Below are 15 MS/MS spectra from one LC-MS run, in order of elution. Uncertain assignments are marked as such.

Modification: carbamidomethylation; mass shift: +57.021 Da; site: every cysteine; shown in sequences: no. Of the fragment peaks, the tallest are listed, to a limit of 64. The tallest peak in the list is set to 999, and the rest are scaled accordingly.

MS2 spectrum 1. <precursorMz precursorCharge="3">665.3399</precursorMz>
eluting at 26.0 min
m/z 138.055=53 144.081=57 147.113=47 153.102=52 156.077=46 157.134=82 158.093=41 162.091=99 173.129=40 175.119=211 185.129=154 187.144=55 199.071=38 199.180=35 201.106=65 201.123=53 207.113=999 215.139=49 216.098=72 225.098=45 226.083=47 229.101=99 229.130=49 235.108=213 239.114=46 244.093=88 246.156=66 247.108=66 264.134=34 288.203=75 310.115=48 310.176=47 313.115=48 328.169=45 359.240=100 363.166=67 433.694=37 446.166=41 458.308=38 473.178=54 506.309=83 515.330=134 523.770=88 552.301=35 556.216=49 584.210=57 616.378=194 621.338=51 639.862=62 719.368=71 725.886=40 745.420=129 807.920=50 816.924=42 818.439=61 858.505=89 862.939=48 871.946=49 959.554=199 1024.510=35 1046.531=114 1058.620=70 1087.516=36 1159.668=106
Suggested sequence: SFQYGN[Deamidated]HTVTLETGVIAR
Chance of being right: 85%
Also possible: something else (15%)
Measured neutral mass: 1992.998 Da
Matched peaks: 157.134 = int. IA-CO, 158.093 = y1-NH3, 173.129 = int. TV-CO, 175.119 = y1, 185.129 = int. IA, 187.144 = int. TL-CO, 201.123 = int. TV, 207.113 = a2, 215.139 = int. TL, 229.130 = y2-NH3, 235.108 = b2, 239.114 = int. HT, 246.156 = y2, 310.115 = int. GN[Deamidated]H, 359.240 = y3, 363.166 = b3, 458.308 = y4, 473.178 = int. YGN[Deamidated]H, 515.330 = y5, 616.378 = y6, 639.862 = y12-H2O++, 725.886 = y14-H2O++, 745.420 = y7, 858.505 = y8, 871.946 = y16-NH3++, 959.554 = y9, 1058.620 = y10, 1159.668 = y11

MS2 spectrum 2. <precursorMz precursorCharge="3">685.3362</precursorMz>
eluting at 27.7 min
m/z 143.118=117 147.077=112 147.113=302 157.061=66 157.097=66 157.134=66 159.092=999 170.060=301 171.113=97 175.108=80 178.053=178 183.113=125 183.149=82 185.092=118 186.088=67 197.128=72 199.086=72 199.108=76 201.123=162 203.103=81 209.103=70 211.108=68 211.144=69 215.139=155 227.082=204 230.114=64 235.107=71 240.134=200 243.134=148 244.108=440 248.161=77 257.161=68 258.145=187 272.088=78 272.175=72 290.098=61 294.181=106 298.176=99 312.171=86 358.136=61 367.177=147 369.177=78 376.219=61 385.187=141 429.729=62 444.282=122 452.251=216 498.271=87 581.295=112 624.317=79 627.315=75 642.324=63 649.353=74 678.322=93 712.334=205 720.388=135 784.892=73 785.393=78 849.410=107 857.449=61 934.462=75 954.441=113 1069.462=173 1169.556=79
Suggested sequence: EKPTWIEVDGGQMEGTFK via the M+2 peak
Chance of being right: 99%
Measured neutral mass: 2052.987 Da (M+2 peak)
Matched peaks: 147.113 = y1, 159.092 = imm(W), 240.134 = b2-H2O, 258.145 = b2, 294.181 = y2, 358.136 = int. DGGQ, 367.177 = int. PTW-H2O, 385.187 = int. PTW, 452.251 = y4, 498.271 = int. PTWI, 581.295 = y5, 624.317 = b5-H2O, 627.315 = int. PTWIE, 642.324 = b5, 712.334 = y6, 954.441 = y9, 1069.462 = y10

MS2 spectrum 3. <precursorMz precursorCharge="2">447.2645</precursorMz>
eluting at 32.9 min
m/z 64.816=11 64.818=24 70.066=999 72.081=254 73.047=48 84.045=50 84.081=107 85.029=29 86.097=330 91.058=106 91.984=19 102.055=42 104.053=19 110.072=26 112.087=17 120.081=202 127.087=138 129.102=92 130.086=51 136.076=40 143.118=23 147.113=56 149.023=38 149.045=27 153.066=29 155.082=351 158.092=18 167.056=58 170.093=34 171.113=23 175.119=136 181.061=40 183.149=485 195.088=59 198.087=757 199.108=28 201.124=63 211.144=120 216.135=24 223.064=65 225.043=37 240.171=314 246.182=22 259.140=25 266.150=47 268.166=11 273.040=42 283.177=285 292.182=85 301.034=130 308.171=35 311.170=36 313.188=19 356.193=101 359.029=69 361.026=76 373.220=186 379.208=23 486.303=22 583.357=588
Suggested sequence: [Carbamyl]-GPIPLPTR
Chance of being right: 75%
Also possible: something else (25%)
Measured neutral mass: 892.514 Da
Matched peaks: 70.066 = imm(P), 86.097 = imm(L/I), 112.087 = imm(R-NH3), 158.092 = y1-NH3, 170.093 = a2, 171.113 = int. PT-CO, 175.119 = y1, 183.149 = int. PI-CO, 198.087 = b2, 199.108 = int. PT, 211.144 = int. PI, 259.140 = y2-NH3, 283.177 = a3, 292.182 = y5++, 311.170 = b3, 356.193 = y3-NH3, 373.220 = y3, 486.303 = y4, 583.357 = y5

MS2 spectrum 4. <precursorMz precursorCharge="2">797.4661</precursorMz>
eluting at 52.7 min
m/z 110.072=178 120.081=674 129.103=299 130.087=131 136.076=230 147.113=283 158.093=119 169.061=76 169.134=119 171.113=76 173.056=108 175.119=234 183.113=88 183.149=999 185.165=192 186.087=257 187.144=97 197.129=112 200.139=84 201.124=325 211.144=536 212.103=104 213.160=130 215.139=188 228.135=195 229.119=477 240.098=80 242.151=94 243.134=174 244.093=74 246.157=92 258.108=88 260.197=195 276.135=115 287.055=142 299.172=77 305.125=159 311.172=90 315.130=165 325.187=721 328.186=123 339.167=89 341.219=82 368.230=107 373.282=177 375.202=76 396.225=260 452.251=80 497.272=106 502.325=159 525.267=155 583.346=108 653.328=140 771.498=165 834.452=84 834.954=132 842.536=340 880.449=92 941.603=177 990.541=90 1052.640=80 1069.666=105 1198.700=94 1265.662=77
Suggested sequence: PLNAEQVAGLVELLK
Chance of being right: 99%
Measured neutral mass: 1592.918 Da
Matched peaks: 129.103 = y1-H2O, 130.087 = y1-NH3, 147.113 = y1, 158.093 = int. NA-CO, 171.113 = int. VA, 183.149 = a2, 185.165 = int. LV-CO, 186.087 = int. NA, 200.139 = int. LN-CO, 201.124 = int. VE-CO, 211.144 = b2, 213.160 = int. LV, 215.139 = int. EL-CO, 228.135 = int. LN, 229.119 = int. VE, 240.098 = int. EQ-H2O, 242.151 = int. AGL, 243.134 = int. EL, 258.108 = int. EQ, 260.197 = y2, 299.172 = int. LNA, 315.130 = int. NAE, 325.187 = b3, 341.219 = int. VAGL, 368.230 = a4, 373.282 = y3, 396.225 = b4, 497.272 = a5, 502.325 = y4, 525.267 = b5, 653.328 = b6, 771.498 = y7, 842.536 = y8, 880.449 = b9, 941.603 = y9, 1052.640 = y10-NH3, 1069.666 = y10, 1198.700 = y11

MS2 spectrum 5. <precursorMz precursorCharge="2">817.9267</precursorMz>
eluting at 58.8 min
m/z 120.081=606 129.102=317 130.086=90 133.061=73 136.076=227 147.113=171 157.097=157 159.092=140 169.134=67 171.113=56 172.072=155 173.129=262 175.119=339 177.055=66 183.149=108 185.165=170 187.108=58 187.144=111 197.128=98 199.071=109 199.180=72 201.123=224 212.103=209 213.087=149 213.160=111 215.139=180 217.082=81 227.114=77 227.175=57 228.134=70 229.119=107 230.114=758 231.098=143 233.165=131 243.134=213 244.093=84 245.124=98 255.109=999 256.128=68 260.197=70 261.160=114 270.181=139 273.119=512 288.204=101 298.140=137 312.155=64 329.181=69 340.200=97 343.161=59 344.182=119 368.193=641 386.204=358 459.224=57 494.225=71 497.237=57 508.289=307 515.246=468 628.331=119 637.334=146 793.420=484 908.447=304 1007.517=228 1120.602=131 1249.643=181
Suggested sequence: [Carbamyl]-GATIELVDGVEGYIR
Chance of being right: 90%
Measured neutral mass: 1633.839 Da
Matched peaks: 129.102 = int. GV-CO, 136.076 = imm(Y), 157.097 = int. GV, 172.072 = b2, 175.119 = y1, 185.165 = int. LV-CO, 187.144 = int. TI-CO, 197.128 = int. TI-H2O, 201.123 = int. VE-CO, 213.160 = int. LV, 215.139 = int. TI, 229.119 = int. VE, 243.134 = int. IE, 245.124 = a3, 255.109 = b3-H2O, 273.119 = b3, 288.204 = y2, 343.161 = int. GVEG, 344.182 = int. TIE, 368.193 = b4-H2O, 386.204 = b4, 497.237 = b5-H2O, 508.289 = y4, 515.246 = b5, 628.331 = b6, 637.334 = y5, 793.420 = y7, 908.447 = y8, 1007.517 = y9, 1120.602 = y10, 1249.643 = y11

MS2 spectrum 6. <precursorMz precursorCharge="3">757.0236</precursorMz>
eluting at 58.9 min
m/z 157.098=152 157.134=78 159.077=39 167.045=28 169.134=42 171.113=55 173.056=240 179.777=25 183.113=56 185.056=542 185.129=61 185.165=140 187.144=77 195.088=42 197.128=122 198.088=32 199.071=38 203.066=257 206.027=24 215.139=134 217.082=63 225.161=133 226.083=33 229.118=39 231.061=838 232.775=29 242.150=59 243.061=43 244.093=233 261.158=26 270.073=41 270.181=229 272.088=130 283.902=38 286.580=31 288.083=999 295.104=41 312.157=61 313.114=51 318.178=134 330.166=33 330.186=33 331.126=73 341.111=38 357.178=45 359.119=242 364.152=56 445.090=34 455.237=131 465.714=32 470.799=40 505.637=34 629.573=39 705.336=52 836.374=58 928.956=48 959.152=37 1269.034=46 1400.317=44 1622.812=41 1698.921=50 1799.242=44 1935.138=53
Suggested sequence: N[Deamidated]DGALGVITDFTDIMSYHGNK
Chance of being right: 85%
Also possible: something else (15%)
Measured neutral mass: 2268.049 Da
Matched peaks: 157.098 = int. GV, 157.134 = int. AL-CO, 171.113 = int. LG, 173.056 = int. DG, 185.129 = int. AL, 187.144 = int. IT-CO, 195.088 = int. HG, 197.128 = int. IT-H2O, 199.071 = int. TD-H2O, 203.066 = a2, 215.139 = int. IT, 217.082 = int. TD, 229.118 = int. DI, 231.061 = b2, 242.150 = int. GAL, 244.093 = int. DGA, 261.158 = y2, 270.073 = b3-H2O, 270.181 = int. LGV, 288.083 = b3, 312.157 = int. ITD-H2O, 318.178 = y3, 330.166 = int. ITD, 331.126 = a4, 341.111 = b4-H2O, 357.178 = int. DGAL, 359.119 = b4, 364.152 = int. TDF, 455.237 = y4, 705.336 = y6, 836.374 = y7

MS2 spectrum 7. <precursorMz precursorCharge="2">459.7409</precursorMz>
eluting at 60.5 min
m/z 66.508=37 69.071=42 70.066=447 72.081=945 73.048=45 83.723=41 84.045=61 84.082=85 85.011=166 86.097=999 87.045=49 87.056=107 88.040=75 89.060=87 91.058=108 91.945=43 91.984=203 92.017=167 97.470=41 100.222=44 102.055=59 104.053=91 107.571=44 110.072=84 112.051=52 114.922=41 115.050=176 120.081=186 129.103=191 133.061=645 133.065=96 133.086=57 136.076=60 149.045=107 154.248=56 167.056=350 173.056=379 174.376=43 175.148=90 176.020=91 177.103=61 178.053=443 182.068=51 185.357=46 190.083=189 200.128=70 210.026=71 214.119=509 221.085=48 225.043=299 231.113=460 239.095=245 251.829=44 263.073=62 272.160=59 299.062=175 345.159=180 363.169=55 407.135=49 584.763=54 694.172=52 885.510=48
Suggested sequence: [Carbamyl]-AVMVATLGN
Chance of being right: 90%
Measured neutral mass: 917.467 Da
Matched peaks: 72.081 = imm(V), 86.097 = imm(L/I), 87.056 = a1, 104.053 = imm(M), 115.050 = b1, 133.061 = y1, 173.056 = y2-NH3, 190.083 = y2, 214.119 = b2, 272.160 = int. VAT, 345.159 = b3

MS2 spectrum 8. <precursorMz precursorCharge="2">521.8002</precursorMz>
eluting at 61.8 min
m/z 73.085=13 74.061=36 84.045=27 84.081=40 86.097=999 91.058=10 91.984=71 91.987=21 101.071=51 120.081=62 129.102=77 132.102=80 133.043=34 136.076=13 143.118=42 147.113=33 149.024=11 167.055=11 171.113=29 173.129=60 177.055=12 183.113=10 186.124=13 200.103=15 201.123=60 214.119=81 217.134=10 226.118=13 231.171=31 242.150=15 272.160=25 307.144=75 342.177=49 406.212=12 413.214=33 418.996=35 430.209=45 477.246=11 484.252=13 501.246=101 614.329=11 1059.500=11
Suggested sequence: [Carbamyl]-GLQAAQVTVL
Chance of being right: 75%
Also possible: something else (25%)
Measured neutral mass: 1041.586 Da
Matched peaks: 74.061 = imm(T), 84.045 = imm(Q-NH3), 86.097 = imm(L/I), 101.071 = imm(Q), 132.102 = y1, 173.129 = int. VT-CO, 183.113 = int. VT-H2O, 186.124 = a2, 200.103 = int. QA, 201.123 = int. VT, 214.119 = b2, 231.171 = y2, 242.150 = int. LQ, 342.177 = b3, 413.214 = b4, 484.252 = b5

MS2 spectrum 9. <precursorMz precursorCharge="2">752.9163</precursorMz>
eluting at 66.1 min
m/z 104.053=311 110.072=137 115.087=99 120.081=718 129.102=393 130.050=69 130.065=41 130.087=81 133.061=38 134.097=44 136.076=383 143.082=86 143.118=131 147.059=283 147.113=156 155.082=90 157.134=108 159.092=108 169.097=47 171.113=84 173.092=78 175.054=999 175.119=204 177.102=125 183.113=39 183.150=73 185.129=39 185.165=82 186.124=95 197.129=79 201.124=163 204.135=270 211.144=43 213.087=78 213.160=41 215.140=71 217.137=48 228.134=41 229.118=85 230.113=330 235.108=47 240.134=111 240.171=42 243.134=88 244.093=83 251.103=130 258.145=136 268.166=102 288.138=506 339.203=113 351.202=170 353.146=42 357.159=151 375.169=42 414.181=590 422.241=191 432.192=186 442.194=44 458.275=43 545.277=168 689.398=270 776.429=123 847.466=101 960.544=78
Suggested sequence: [Carbamyl]-MISGILASPGIAFGK
Chance of being right: 90%
Measured neutral mass: 1503.818 Da
Matched peaks: 104.053 = imm(M), 120.081 = imm(F), 129.102 = y1-H2O, 130.087 = y1-NH3, 143.118 = int. GI-CO, 147.059 = a1, 147.113 = y1, 155.082 = int. PG, 157.134 = int. LA-CO, 171.113 = int. GI, 175.054 = b1, 183.113 = int. IS-H2O, 185.129 = int. LA, 186.124 = y2-H2O, 201.124 = int. IS, 204.135 = y2, 240.134 = int. ISG-H2O, 258.145 = int. ISG, 268.166 = int. PGI, 288.138 = b2, 339.203 = int. PGIA, 351.202 = y3, 357.159 = b3-H2O, 375.169 = b3, 414.181 = b4-H2O, 422.241 = y4, 432.192 = b4, 545.277 = b5, 689.398 = y7, 776.429 = y8, 847.466 = y9, 960.544 = y10

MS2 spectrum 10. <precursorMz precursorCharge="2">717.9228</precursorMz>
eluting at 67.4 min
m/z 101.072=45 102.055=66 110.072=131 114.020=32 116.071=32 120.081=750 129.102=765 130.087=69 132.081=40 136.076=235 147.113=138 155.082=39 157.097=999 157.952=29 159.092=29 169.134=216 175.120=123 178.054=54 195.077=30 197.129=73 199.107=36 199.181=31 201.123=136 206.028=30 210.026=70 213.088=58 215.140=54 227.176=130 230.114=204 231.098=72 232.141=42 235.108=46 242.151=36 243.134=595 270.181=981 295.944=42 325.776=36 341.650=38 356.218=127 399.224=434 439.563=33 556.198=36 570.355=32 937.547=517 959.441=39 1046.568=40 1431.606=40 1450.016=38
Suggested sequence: [Carbamyl]-ILEVPVGPELLGR
Chance of being right: 90%
Measured neutral mass: 1433.831 Da
Matched peaks: 102.055 = imm(E), 129.102 = a1, 155.082 = int. GP, 157.097 = b1, 169.134 = int. VP-CO, 175.120 = y1, 197.129 = int. VP, 199.181 = int. LL-CO, 215.140 = int. LE-CO, 227.176 = int. LL, 232.141 = y2, 243.134 = int. LE, 270.181 = b2, 356.218 = int. ELL, 399.224 = b3, 937.547 = y9

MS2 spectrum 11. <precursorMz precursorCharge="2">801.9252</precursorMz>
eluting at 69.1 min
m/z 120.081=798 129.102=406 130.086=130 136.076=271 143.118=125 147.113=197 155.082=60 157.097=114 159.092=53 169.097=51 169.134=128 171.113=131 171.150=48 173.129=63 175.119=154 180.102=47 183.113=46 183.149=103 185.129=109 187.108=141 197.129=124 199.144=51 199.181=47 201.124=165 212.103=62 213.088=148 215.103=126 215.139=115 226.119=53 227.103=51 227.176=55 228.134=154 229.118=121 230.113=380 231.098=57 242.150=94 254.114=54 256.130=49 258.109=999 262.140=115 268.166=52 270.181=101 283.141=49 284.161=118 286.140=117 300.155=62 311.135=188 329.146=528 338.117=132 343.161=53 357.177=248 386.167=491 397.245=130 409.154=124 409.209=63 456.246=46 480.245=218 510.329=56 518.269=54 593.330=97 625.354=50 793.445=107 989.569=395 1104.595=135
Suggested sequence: [Carbamyl]-DVAGLDPVSLIAFDK
Chance of being right: 85%
Also possible: something else (15%)
Measured neutral mass: 1601.836 Da
Matched peaks: 120.081 = imm(F), 129.102 = y1-H2O, 130.086 = y1-NH3, 143.118 = int. VA-CO, 147.113 = y1, 169.097 = int. VS-H2O, 169.134 = int. PV-CO, 171.113 = int. VA, 173.129 = int. SL-CO, 183.113 = int. SL-H2O, 185.129 = int. IA, 187.108 = int. VS, 197.129 = int. PV, 199.181 = int. LI-CO, 201.124 = int. SL, 213.088 = int. DP, 227.176 = int. LI, 228.134 = int. VAG, 229.118 = int. LD, 230.113 = a2, 242.150 = int. AGL, 258.109 = b2, 262.140 = y2, 284.161 = int. PVS, 286.140 = int. GLD, 311.135 = b3-H2O, 329.146 = b3, 357.177 = int. AGLD, 386.167 = b4, 397.245 = int. PVSL, 409.209 = y3, 480.245 = y4, 510.329 = int. PVSLI, 593.330 = y5, 793.445 = y7, 989.569 = y9, 1104.595 = y10

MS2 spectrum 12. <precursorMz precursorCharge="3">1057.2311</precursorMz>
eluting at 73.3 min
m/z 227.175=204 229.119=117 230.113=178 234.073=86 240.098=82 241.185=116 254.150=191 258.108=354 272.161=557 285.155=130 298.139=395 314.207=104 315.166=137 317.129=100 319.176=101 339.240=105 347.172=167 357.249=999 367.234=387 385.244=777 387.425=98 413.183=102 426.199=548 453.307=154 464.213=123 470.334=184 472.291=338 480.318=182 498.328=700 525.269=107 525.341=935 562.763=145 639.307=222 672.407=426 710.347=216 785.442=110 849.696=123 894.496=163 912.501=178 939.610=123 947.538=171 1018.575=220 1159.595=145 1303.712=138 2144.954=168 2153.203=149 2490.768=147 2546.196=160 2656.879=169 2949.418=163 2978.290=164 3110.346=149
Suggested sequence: ILSALIGDELPAEQVNAMVDAAFQFPAPIK via the M+1 peak
Chance of being right: 85%
Also possible: something else (15%)
Measured neutral mass: 3168.671 Da (M+1 peak)
Matched peaks: 227.175 = b2, 230.113 = int. EQ-CO, 240.098 = int. EQ-H2O, 254.150 = int. LSA-H2O, 258.108 = int. EQ, 272.161 = int. LSA, 285.155 = int. VNA, 298.139 = int. PAE, 314.207 = b3, 317.129 = int. NAM, 339.240 = y3-H2O, 347.172 = int. AFQ, 357.249 = y3, 367.234 = b4-H2O, 385.244 = b4, 426.199 = int. PAEQ, 470.334 = a5, 480.318 = b5-H2O, 498.328 = b5, 525.269 = int. PAEQV, 525.341 = y5, 639.307 = int. PAEQVN, 672.407 = y6, 894.496 = b9-H2O, 912.501 = b9, 947.538 = y8, 1018.575 = y9, 1303.712 = y12

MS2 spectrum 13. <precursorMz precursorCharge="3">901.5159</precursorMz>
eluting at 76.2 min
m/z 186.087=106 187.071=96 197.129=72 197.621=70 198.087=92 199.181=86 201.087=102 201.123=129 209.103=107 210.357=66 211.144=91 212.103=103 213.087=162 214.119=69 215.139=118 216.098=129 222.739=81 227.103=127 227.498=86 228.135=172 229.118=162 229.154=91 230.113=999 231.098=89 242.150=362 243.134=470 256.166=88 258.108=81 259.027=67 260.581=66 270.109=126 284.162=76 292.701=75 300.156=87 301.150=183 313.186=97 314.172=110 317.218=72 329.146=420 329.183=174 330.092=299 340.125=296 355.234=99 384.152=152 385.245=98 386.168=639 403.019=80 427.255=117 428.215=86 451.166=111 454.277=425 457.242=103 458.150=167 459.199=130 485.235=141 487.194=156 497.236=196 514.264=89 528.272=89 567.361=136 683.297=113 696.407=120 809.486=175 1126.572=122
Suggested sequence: QGTNIEGLLEAILLQAEVLELHAVK via the M+1 peak
Chance of being right: 90%
Measured neutral mass: 2701.526 Da (M+1 peak)
Matched peaks: 186.087 = b2, 229.154 = y2-NH3, 270.109 = b3-NH3, 317.218 = y3, 384.152 = b4-NH3, 454.277 = y4, 497.236 = b5-NH3, 514.264 = b5, 567.361 = y5, 683.297 = b7-NH3, 696.407 = y6, 809.486 = y7, 1126.572 = b11

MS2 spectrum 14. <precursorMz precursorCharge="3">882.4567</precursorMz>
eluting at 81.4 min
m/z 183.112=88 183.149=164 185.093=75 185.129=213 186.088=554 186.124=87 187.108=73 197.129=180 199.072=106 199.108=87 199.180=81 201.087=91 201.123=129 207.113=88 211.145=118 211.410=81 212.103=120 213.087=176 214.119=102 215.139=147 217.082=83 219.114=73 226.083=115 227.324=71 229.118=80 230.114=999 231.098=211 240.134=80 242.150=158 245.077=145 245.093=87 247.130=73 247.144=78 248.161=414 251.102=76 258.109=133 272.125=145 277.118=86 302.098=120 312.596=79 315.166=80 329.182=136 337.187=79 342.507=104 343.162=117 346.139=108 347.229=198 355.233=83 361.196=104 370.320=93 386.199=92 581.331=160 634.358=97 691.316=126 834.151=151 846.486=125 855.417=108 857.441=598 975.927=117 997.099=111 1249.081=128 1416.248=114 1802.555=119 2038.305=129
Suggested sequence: ANVTLGLALADDEIDYLFESFVTK via the M+1 peak
Chance of being right: 90%
Measured neutral mass: 2644.348 Da (M+1 peak)
Matched peaks: 186.088 = b2, 242.150 = int. GLA, 248.161 = y2, 302.098 = int. ADD, 315.166 = int. NVT, 347.229 = y3, 355.233 = int. LGLA, 581.331 = y5, 857.441 = y7

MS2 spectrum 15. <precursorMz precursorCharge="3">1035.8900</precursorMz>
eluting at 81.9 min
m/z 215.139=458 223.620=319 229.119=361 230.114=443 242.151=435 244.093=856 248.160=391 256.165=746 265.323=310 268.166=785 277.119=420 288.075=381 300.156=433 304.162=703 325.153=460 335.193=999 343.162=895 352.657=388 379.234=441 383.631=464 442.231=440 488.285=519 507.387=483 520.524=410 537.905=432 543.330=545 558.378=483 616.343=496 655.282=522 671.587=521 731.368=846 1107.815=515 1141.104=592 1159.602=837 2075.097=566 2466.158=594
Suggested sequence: GLAQVSLEYSLPVAFGVLTVDTIDQAIER via the M+1 peak
Chance of being right: 55%
Also possible: something else (45%)
Measured neutral mass: 3104.648 Da (M+1 peak)
Matched peaks: 242.151 = b3, 268.166 = int. PVA, 304.162 = y2, 442.231 = int. QAIE, 488.285 = y4, 616.343 = y5, 731.368 = y6, 1159.602 = y10

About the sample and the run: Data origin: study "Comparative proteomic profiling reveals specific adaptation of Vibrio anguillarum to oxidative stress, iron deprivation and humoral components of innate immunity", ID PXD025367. Organism(s): Vibrio anguillarum. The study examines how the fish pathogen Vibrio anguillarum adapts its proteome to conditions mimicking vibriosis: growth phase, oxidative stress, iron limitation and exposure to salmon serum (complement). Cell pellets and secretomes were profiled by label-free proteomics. Cleaved with trypsin. Acquisition: HCD on Q Exactive.